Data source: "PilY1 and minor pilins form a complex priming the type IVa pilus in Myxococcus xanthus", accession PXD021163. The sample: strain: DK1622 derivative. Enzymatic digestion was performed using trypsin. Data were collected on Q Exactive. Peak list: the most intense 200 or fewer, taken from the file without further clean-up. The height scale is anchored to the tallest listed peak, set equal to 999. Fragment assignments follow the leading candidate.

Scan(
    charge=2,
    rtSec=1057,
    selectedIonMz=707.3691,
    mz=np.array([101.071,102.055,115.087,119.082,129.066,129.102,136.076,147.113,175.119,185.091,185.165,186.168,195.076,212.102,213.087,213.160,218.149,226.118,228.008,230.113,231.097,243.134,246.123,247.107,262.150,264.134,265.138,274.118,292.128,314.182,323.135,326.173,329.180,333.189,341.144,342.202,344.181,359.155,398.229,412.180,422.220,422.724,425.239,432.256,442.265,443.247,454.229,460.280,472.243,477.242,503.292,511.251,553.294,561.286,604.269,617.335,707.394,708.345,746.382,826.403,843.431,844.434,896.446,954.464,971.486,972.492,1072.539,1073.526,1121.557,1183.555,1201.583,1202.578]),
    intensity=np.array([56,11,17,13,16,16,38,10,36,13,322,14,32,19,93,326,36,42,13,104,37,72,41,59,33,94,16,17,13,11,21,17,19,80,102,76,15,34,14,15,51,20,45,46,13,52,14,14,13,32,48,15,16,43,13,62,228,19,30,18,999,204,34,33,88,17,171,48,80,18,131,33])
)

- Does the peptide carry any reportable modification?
  None.

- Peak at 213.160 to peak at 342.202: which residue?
  gap=129.042; residue=glutamate (E); residue mass=129.043

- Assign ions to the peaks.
  imm. Q: 101.071
imm. E: 102.055
y1: 175.119
a2: 185.165
a2+i: 186.168
internal-TQ-H2O: 212.102
internal-ET-H2O: 213.087
b2: 213.160
internal-QP: 226.118
internal-TQ: 230.113
internal-ET: 231.097
internal-LE: 243.134
y2: 262.150
internal-PEN-H2O: 323.135
internal-LET-H2O: 326.173
internal-AVAS: 329.180
y3: 333.189
internal-PEN: 341.144
b3: 342.202
internal-LET: 344.181
internal-ETQ: 359.155
internal-PENA: 412.180
y8²⁺: 422.220
y8²⁺+i: 422.724
b4-H2O: 425.239
y4: 432.256
b4: 443.247
internal-LETQ: 472.243
y9-H2O²⁺: 477.242
y5: 503.292
internal-PENAV: 511.251
b5-H2O: 553.294
y6: 617.335
y7: 746.382
y8-NH3: 826.403
y8: 843.431
y8+i: 844.434
y9-NH3: 954.464
y9: 971.486
y9+i: 972.492
y10: 1072.539
y11-H2O: 1183.555
y11: 1201.583
y11+i: 1202.578

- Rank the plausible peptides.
  1. VLETQPENAVASR | near certain

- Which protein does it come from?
  Tetratricopeptide repeat protein (MXAN_3329, Q1D745), residues 439 to 451.

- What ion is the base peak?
  That peak, m/z 843.431, is y8: the last 8 residues (PENAVASR), charge 1+.